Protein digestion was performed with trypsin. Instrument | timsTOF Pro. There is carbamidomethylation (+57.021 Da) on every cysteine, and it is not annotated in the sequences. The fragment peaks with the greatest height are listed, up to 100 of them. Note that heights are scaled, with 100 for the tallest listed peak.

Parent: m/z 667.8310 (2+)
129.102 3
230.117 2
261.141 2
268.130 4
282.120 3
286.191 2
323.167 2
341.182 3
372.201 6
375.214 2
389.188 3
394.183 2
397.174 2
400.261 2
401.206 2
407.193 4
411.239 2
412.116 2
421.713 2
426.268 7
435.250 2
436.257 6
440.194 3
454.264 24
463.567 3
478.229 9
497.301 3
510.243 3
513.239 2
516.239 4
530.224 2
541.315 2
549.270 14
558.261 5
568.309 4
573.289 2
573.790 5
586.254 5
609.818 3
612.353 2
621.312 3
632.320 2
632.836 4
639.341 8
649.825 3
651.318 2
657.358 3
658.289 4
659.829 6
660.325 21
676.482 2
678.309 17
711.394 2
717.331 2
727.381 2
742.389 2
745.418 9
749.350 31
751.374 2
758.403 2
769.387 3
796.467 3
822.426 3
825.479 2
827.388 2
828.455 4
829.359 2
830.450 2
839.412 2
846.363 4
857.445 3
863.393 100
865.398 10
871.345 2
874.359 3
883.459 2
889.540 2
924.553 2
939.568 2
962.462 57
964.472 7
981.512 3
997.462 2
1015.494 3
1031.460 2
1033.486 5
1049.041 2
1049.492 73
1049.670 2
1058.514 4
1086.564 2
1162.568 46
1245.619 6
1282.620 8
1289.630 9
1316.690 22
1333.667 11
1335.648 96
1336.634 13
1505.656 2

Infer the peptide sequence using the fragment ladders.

The precursor sits at m/z 667.8310 with charge 2+, so the neutral mass is 1333.647 Da.

y ions in order from the C-terminus, measured from water plus a proton (19.018):
y? 407.193: +388.175 = a stretch that the mass alone does not identify
y? 478.229: +71.036 = A
y? 549.270: +71.041 = A
y? 678.309: +129.039 = E
y? 749.350: +71.041 = A
y? 863.393: +114.043 = N
y? 962.462: +99.069 = V
y? 1049.492: +87.030 = S
y? 1162.568: +113.076 = L/I
End of the y ladder to MH+: 172.09 = a gap, perhaps A + T

b ions in order from the N-terminus, measured from a proton (1.007):
b? 657.358: +656.351 = a stretch that the mass alone does not identify
b? 857.445: +200.087 = a gap, perhaps A + E

Combined: [172.09]LSVNAEAA[388.175]. These steps give only the mass of each gap. L = Leu or Ile.

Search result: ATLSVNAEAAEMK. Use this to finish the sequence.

- AT: calculated 172.085, observed 172.09
- EMK: calculated 388.178, observed 388.175
The whole peptide comes to 1333.655 Da, against 1333.647 measured.

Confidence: secure, 99%
Fragment matches: [(129.102, "y1-18"), (389.188, "y3-18"), (407.193, "y3"), (454.264, "b5-18"), (478.229, "y4"), (516.239, "y10-18^2"), (549.270, "y5"), (568.309, "b6-18"), (573.289, "y11-17^2"), (632.320, "y12^2"), (639.341, "b7-18"), (657.358, "b7"), (678.309, "y6"), (749.350, "y7"), (769.387, "b8-17"), (839.412, "b9-18"), (846.363, "y8-17"), (857.445, "b9"), (863.393, "y8"), (962.462, "y9"), (1049.492, "y10"), (1162.568, "y11"), (1245.619, "y12-18")]